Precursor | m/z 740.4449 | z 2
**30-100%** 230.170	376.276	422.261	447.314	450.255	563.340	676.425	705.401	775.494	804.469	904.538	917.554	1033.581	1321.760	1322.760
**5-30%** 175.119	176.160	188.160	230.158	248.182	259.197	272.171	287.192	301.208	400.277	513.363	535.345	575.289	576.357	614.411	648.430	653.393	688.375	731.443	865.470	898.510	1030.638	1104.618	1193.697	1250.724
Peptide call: (tmt)-GYILVEEAK(tmt), probability 99%
Chemical formula: C63[13C]8H116N12[15N]2O19; Matched intensity: 77%; From protein: procollagen-proline 4-dioxygenase (P4HA2, A0A8C0QLQ2); Position in protein: 46-54; Species: Canis lupus; Order taken from the database: none
Assignments: 230.170 [tag ion], 450.255 [b_2], 676.425 [b_4], 563.340 [b_3], 917.554 [y_6], 804.469 [y_5], 705.401 [y_4], 376.276 [y_1], 775.494 [b_5], 422.261 [a_2], 447.314 [y_2], 904.538 [b_6], 1033.581 [b_7], 576.357 [y_3], 535.345 [a_3], 287.192 [b_1], 688.375 [y_4-NH3], 1104.618 [b_8], 731.443 [precursor-H2O²⁺], 1030.638 [y_7], 648.430 [a_4], 259.197 [a_1], 1193.697 [y_8]

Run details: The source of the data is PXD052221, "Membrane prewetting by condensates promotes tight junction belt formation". Taxon: Canis lupus familiaris. Conditions of this sample: strain: MDCK-II. Protein digestion was performed with trypsin. Instrument used: Orbitrap Fusion Lumos.